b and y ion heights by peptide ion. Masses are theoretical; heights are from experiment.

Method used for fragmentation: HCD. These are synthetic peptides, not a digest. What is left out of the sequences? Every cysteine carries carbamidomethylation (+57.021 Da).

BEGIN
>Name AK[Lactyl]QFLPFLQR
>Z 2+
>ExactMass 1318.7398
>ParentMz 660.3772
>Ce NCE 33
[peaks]
175.119 ; intensité 23 y1,
272.160 ; intensité 69 b2,
303.178 ; intensité 9 y2,
330.689 ; intensité 3 b5++,
330.695 ; intensité 3 y5++,
400.219 ; intensité 32 b3,
416.262 ; intensité 6 y3,
547.287 ; intensité 9 b4,
563.330 ; intensité 4 y4,
573.321 ; intensité 1 b9++,
624.859 ; intensité 3 y9++,
660.372 ; intensité 100 b5,
660.383 ; intensité 100 y5,
773.467 ; intensité 24 y6,
904.493 ; intensité 2 b7,
920.535 ; intensité 35 y7,
1048.594 ; intensité 32 y8,
1248.710 ; intensité 5 y9
END

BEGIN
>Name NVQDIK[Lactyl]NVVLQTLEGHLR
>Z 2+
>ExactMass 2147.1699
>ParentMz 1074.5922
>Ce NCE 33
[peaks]
175.119 ; intensité 29 y1,
214.119 ; intensité 26 b2,
288.203 ; intensité 12 y2,
342.177 ; intensité 13 b3,
457.204 ; intensité 59 b4,
482.283 ; intensité 37 y4,
570.288 ; intensité 13 b5,
611.326 ; intensité 23 y5,
724.410 ; intensité 9 y6,
770.404 ; intensité 7 b6,
825.458 ; intensité 30 y7,
953.516 ; intensité 44 y8,
983.516 ; intensité 9 b8,
1066.600 ; intensité 81 y9,
1165.669 ; intensité 100 y10,
1264.737 ; intensité 29 y11,
1378.780 ; intensité 69 y12,
1578.896 ; intensité 57 y13,
1691.980 ; intensité 14 y14,
1807.007 ; intensité 16 y15
END

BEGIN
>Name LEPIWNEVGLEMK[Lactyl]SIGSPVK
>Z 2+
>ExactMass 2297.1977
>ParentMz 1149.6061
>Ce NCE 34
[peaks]
147.113 ; intensité 32 y1,
243.134 ; intensité 68 b2,
246.181 ; intensité 13 y2,
340.187 ; intensité 32 b3,
343.234 ; intensité 84 y3,
430.266 ; intensité 30 y4,
453.271 ; intensité 8 b4,
487.287 ; intensité 77 y5,
600.372 ; intensité 34 y6,
639.350 ; intensité 8 b5,
687.404 ; intensité 69 y7,
882.436 ; intensité 6 b7,
887.520 ; intensité 32 y8,
1018.560 ; intensité 32 y9,
1038.526 ; intensité 6 b9,
1147.603 ; intensité 39 y10,
1260.687 ; intensité 17 y11,
1317.708 ; intensité 100 y12,
1416.777 ; intensité 46 y13,
1545.819 ; intensité 21 y14,
1659.862 ; intensité 29 y15,
1845.942 ; intensité 14 y16
END

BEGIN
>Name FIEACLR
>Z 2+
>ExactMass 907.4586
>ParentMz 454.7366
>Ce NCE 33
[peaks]
175.119 ; intensité 23 y1,
261.160 ; intensité 20 b2,
288.203 ; intensité 5 y2,
390.202 ; intensité 2 b3,
448.234 ; intensité 7 y3,
519.271 ; intensité 27 y4,
648.313 ; intensité 100 y5,
761.397 ; intensité 12 y6
END

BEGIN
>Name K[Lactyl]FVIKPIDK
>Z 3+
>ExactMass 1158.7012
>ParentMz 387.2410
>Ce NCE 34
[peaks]
147.113 ; intensité 44 y1,
236.642 ; intensité 22 y4++,
262.140 ; intensité 100 y2,
300.689 ; intensité 3 y5++,
348.192 ; intensité 80 b2,
375.224 ; intensité 35 y3,
447.260 ; intensité 75 b3,
472.277 ; intensité 94 y4,
600.372 ; intensité 19 y5,
713.456 ; intensité 11 y6,
812.524 ; intensité 3 y7
END

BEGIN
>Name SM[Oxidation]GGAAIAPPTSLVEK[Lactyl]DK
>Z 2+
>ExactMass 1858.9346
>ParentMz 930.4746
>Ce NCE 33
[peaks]
147.113 ; intensité 1 y1,
235.075 ; intensité 4 b2,
262.140 ; intensité 2 y2,
292.096 ; intensité 2 b3,
349.118 ; intensité 3 b4,
420.155 ; intensité 6 b5,
462.256 ; intensité 5 y3,
491.192 ; intensité 11 b6,
544.795 ; intensité 1 y9++,
591.298 ; intensité 8 y4,
593.322 ; intensité 5 y10++,
604.276 ; intensité 6 b7,
628.840 ; intensité 1 y11++,
675.313 ; intensité 3 b8,
690.367 ; intensité 8 y5,
803.451 ; intensité 2 y6,
991.531 ; intensité 3 y8,
1088.583 ; intensité 10 y9,
1185.636 ; intensité 100 y10,
1256.673 ; intensité 47 y11,
1369.757 ; intensité 9 y12,
1440.794 ; intensité 7 y13,
1511.832 ; intensité 1 y14,
1568.853 ; intensité 1 y15,
1625.875 ; intensité 2 y16
END

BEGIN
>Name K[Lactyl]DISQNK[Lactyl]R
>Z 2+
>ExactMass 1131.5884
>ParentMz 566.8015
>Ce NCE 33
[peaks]
175.119 ; intensité 22 y1,
316.150 ; intensité 67 b2,
375.235 ; intensité 6 y2,
409.230 ; intensité 2 y6++,
429.234 ; intensité 23 b3,
489.278 ; intensité 17 y3,
516.266 ; intensité 3 b4,
617.337 ; intensité 20 y4,
704.369 ; intensité 100 y5,
758.368 ; intensité 1 b6,
817.453 ; intensité 68 y6,
932.480 ; intensité 44 y7
END

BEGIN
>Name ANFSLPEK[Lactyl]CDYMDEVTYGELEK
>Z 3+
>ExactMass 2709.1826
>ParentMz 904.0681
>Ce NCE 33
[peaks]
147.113 ; intensité 61 y1,
276.155 ; intensité 14 y2,
389.239 ; intensité 19 y3,
630.325 ; intensité 42 b6,
839.415 ; intensité 100 y7,
938.483 ; intensité 69 y8,
976.419 ; intensité 19 y15++,
1040.940 ; intensité 24 y16++,
1067.526 ; intensité 98 y9,
1146.008 ; intensité 34 y18++
END

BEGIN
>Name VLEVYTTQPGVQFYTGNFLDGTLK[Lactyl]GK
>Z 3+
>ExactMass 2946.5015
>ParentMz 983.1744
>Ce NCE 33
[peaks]
147.113 ; intensité 26 y1,
204.134 ; intensité 55 y2,
213.160 ; intensité 75 b2,
342.202 ; intensité 100 b3,
404.250 ; intensité 67 y3,
441.271 ; intensité 22 b4,
517.334 ; intensité 26 y4,
604.334 ; intensité 12 b5,
618.382 ; intensité 11 y5,
675.404 ; intensité 63 y6,
790.430 ; intensité 59 y7,
806.429 ; intensité 6 b7,
903.515 ; intensité 59 y8,
934.488 ; intensité 17 b8,
1007.518 ; intensité 15 y18++,
1050.583 ; intensité 28 y9,
1071.547 ; intensité 8 y19++,
1088.562 ; intensité 8 b10,
1164.626 ; intensité 20 y10,
1221.647 ; intensité 50 y11,
1322.695 ; intensité 51 y12,
1485.758 ; intensité 27 y13,
1632.827 ; intensité 16 y14
END

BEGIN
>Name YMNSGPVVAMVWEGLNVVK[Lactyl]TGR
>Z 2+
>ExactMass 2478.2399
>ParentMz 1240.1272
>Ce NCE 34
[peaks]
175.119 ; intensité 23 y1,
232.140 ; intensité 12 y2,
295.111 ; intensité 11 b2,
333.188 ; intensité 17 y3,
409.154 ; intensité 6 b3,
533.304 ; intensité 30 y4,
632.373 ; intensité 26 y5,
731.441 ; intensité 11 y6,
845.484 ; intensité 22 y7,
958.568 ; intensité 6 y8,
1015.589 ; intensité 63 y9,
1144.632 ; intensité 45 y10,
1330.711 ; intensité 100 y11,
1429.780 ; intensité 44 y12,
1560.820 ; intensité 45 y13,
1631.857 ; intensité 80 y14,
1730.926 ; intensité 27 y15,
1927.047 ; intensité 8 y17
END